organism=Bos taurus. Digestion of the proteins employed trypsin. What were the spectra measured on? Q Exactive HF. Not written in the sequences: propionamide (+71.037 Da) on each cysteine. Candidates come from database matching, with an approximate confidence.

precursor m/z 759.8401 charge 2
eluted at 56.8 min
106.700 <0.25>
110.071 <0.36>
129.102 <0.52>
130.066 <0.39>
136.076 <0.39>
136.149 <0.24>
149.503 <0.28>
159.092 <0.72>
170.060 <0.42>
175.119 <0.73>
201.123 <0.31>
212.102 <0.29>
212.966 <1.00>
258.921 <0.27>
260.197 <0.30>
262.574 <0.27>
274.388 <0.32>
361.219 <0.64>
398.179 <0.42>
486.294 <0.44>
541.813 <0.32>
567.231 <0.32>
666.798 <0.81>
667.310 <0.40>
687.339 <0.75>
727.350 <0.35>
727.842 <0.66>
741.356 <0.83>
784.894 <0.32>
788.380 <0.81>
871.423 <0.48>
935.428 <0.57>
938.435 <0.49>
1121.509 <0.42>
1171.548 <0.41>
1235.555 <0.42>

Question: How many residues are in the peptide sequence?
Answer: A total of 13 residues.

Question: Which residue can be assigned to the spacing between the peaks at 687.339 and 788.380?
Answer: The peaks are 101.041 apart, matching threonine (T) with residue mass 101.048.

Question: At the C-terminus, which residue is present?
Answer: R = arginine.

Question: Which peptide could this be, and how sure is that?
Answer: {"WPNWM(+15.99)TGGPDSVR": "near certain, 99%"}

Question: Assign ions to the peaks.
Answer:
159.092  W immonium
175.119  y1
212.102  int. GGP
361.219  y3
398.179  b3
567.231  b4-NH3
666.798  y12^2
687.339  y7
727.842  precursor-CH4SO^2
788.380  y8
871.423  y9-CH4SO
935.428  y9
1121.509  y10
1171.548  y11-CH4SO
1235.555  y11

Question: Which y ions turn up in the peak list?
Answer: y1, y3, y7, y8, y9, y10, y11 and y12.

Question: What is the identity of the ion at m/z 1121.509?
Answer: The m/z 1121.509 peak is y10, meaning the last 10 residues (WMTGGPDSVR), charge 1+.

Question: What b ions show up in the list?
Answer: b3.